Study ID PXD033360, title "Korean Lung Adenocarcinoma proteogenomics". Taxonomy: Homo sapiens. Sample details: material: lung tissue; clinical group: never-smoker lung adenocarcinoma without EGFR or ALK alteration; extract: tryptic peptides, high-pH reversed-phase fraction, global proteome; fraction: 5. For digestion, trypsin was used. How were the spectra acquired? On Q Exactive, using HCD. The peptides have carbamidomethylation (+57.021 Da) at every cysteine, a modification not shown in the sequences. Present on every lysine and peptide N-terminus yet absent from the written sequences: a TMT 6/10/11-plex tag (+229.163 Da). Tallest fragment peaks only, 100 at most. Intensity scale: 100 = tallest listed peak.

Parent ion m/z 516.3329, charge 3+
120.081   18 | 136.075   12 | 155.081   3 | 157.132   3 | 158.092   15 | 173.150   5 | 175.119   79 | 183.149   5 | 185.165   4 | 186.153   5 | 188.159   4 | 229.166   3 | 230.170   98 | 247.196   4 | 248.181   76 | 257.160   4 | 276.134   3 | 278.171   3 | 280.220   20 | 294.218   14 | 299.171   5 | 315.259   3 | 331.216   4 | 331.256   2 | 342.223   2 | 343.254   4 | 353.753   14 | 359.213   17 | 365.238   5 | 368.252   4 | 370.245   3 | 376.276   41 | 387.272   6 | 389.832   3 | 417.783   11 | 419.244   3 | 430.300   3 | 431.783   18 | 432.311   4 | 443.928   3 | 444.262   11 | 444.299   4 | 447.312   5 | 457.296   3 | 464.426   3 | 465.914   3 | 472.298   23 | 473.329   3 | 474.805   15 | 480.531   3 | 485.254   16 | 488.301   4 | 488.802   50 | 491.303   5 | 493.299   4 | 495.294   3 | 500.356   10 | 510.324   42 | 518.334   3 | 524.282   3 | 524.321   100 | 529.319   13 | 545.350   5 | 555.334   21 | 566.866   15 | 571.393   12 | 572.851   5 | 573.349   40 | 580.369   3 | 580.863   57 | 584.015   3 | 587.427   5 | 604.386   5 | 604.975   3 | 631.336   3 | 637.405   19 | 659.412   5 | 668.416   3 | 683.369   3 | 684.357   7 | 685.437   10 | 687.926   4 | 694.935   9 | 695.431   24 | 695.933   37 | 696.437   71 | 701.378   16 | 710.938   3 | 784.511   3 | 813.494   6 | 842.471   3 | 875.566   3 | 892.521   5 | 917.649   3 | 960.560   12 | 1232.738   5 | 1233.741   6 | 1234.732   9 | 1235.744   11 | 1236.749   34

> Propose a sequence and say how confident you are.
KFQNALLVR (almost certain)

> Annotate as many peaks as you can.
imm F 120.081; y1-17 158.092; y1 175.119; cleaved tag 230.170; y2-17 257.160; b1^2 294.218; int. NAL 299.171; y3-17 370.245; y3 387.272; b3^2 431.783; b4^2 488.802; y4 500.356; parent-18^3 510.324; b5^2 524.321; y5 571.393; b6^2 580.863; b1 587.427; b7^2 637.405; y6-17 668.416; y6 685.437; y7 813.494; y8 960.560

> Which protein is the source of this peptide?
Albumin (ALB, P02768), residues 426 to 434.